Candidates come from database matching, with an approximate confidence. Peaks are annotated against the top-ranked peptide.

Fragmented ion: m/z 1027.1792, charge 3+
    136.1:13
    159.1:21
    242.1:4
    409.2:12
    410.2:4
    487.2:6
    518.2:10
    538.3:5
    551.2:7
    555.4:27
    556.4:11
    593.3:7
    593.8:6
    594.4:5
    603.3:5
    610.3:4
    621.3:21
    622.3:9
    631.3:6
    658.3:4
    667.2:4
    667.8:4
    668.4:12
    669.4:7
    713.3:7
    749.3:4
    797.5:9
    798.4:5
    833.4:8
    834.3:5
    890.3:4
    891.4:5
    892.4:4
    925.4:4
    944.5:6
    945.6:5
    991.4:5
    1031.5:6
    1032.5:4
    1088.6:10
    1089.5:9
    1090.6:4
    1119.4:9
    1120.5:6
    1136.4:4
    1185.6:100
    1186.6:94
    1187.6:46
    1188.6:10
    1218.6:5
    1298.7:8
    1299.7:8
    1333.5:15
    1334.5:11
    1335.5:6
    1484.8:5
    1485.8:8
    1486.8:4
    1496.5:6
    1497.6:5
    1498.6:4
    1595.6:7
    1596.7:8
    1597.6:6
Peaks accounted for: imm(Y) 136.1; imm(W) 159.1; b4 409.2; b4 iso1 410.2; y5-NH3 538.3; y5 555.4; y5 iso1 556.4; b6-H2O 603.3; b6 621.3; b6 iso1 622.3; b13 2+ 667.2; y6 668.4; y6 iso1 669.4; b14 2+ 749.3; y7 797.5; b8 833.4; b8 iso1 834.3; b9 890.3; b16 2+ 891.4; y8 944.5; b10 991.4; y9 1031.5; y9 iso1 1032.5; y10 1088.6; b11 1119.4; b11 iso1 1120.5; y11 1185.6; y11 iso1 1186.6; b12 1218.6; y12 1298.7; y12 iso1 1299.7; b13 1333.5; b13 iso1 1334.5; y13 1484.8; b14 1496.5; b14 iso1 1497.6; b15 1595.6; b15 iso1 1596.7
Top hit: HGVDPDPDGTQVDYVWIPGSFEIPLVAR, probability 99%
PTMs: none
Calculated mass: 3078.5087 Da
Precursor mass error: +2.3 ppm
Share of listed intensity explained: 73%
Cleavages seen: 18 of 27
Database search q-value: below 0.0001
Protein: 6,7-dimethyl-8-ribityllumazine synthase (ribH, Q115U3)
Residues: 42-69
Species: Trichodesmium erythraeum

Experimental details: The biological material was derived from Trichodesmium erythraeum IMS101. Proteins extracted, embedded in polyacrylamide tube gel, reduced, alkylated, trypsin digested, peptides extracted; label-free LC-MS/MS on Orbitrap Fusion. Sample details: strain: IMS101. Protein cleavage by trypsin. Which instrument? Orbitrap Fusion. MS2 resolution: low (0.5 m/z tolerance).